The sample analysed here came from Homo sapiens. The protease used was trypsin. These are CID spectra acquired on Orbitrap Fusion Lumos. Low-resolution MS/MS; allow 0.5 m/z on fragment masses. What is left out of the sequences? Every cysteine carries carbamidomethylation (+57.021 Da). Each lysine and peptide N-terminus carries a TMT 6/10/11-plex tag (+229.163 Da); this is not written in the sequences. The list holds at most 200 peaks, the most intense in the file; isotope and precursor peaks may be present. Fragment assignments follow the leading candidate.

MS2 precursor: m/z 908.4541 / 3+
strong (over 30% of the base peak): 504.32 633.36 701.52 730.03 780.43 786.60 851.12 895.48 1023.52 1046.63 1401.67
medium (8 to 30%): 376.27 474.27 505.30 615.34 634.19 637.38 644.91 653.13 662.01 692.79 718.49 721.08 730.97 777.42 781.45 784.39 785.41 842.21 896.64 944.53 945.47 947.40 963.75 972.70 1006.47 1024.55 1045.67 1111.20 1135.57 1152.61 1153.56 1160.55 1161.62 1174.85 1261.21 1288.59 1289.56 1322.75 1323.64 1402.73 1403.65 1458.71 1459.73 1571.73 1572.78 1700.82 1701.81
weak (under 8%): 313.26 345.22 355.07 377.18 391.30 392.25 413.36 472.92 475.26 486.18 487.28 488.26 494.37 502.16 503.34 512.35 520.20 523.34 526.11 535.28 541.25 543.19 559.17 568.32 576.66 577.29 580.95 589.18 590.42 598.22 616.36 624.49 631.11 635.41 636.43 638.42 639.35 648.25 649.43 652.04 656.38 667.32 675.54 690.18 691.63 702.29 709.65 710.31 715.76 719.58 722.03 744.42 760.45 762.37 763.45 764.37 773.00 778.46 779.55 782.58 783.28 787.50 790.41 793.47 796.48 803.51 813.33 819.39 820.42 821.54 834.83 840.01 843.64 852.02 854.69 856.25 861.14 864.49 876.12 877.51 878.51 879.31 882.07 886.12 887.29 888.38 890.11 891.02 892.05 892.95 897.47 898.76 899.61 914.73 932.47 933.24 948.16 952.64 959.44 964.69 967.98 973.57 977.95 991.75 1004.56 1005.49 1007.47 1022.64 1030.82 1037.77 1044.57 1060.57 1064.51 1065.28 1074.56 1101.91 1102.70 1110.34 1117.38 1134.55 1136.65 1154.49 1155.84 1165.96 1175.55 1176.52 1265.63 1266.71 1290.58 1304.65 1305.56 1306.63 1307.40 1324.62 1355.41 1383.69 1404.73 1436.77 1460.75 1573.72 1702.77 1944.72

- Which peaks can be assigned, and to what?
  376.27 = y1 | 504.32 = y2 | 633.36 = y3 | 780.43 = y4 | 895.48 = y5 | 1023.52 = y6 | 1152.61 = y7 | 1265.63 = y8 | 1322.75 = y9 | 662.01 = y9²⁺ | 718.49 = y10²⁺ | 474.27 = b2 | 637.38 = b3 | 784.39 = b4 | 944.53 = b5 | 1160.55 = b7 | 1288.59 = b8 | 644.91 = b8²⁺ | 1401.67 = b9 | 701.52 = b9²⁺ | 1458.71 = b10 | 730.03 = b10²⁺ | 1571.73 = b11 | 786.60 = b11²⁺ | 1700.82 = b12 | 851.12 = b12²⁺ | 972.70 = b14²⁺ | 1174.85 = b17²⁺ | 615.34 = y3-H2O | 1005.49 = y6-H2O | 1006.47 = y6-NH3 | 1134.55 = y7-H2O | 1135.57 = y7-NH3 | 721.08 = b10-H2O²⁺ | 777.42 = b11-H2O²⁺ | 692.79 = b9-H2O²⁺ or b9-NH3²⁺ | 377.18 = y1 13C | 475.26 = b2 13C | 505.30 = y2 13C | 634.19 = y3 13C | 638.42 = b3 13C | 781.45 = y4 13C | 785.41 = b4 13C | 1007.47 = y6-NH3 13C | 1024.55 = y6 13C | 1136.65 = y7-NH3 13C | 1153.56 = y7 13C | 1161.62 = b7 13C | 1266.71 = y8 13C | 1289.56 = b8 13C | 1323.64 = y9 13C | 1402.73 = b9 13C | 1459.73 = b10 13C | 1572.78 = b11 13C

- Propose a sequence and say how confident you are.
  LMYFCTDQLGLEQDFEQK
Conf.: very high, 99%

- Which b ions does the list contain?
  b2, b3, b4, b5, b7, b8, b9, b10, b11, b12, b14 and b17.

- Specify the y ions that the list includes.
  y1, y2, y3, y4, y5, y6, y7, y8, y9 and y10.

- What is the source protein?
  Rho GTPase-activating protein 35 (ARHGAP35, Q9NRY4), residues 131 to 148.

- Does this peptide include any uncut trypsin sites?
  Missed sites: 0.